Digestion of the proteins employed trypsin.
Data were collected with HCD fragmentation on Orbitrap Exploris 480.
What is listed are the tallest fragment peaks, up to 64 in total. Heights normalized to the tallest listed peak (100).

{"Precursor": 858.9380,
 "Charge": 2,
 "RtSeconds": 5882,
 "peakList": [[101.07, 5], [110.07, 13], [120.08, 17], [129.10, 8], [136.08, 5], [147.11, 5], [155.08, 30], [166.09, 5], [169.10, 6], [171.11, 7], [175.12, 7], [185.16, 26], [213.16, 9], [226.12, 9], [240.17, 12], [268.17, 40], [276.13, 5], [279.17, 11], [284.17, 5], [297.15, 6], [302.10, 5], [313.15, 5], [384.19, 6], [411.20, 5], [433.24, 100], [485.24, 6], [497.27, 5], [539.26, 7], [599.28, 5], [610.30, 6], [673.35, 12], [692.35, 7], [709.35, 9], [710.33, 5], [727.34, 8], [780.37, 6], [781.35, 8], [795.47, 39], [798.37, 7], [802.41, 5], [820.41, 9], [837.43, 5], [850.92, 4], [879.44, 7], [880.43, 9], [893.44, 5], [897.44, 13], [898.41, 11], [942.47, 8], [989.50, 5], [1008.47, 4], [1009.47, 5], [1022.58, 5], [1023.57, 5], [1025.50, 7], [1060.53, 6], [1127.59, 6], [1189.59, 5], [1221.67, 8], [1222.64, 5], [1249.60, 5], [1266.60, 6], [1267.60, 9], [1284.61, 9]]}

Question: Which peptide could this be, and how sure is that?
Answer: TSPQANQAVQTGTPGLF
Assignment confidence: 0.90

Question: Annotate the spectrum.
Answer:
101.07	imm(Q)
120.08	imm(F)
166.09	y1
268.17	internal-PGL
279.17	y2
297.15	internal-PQA
313.15	internal-SPQ
384.19	internal-SPQA
411.20	internal-PQAN
433.24	y4
485.24	b5
539.26	internal-PQANQ
599.28	b6
610.30	internal-PQANQA
727.34	b7
781.35	b8-NH3
798.37	b8
802.41	y8-H2O
820.41	y8
879.44	b9-H2O
897.44	b9
1008.47	b10-NH3
1025.50	b10
1266.60	b13-H2O
1267.60	b13-H2O 13C
1284.61	b13

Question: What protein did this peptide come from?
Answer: Penicillin-binding protein 1A (RL1743, Q1MIH2, Rhizobium johnstonii), residues 803 to 819; it is shared, with other genes numbering 17.

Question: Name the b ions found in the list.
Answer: b5, b6, b7, b8, b9, b10 and b13.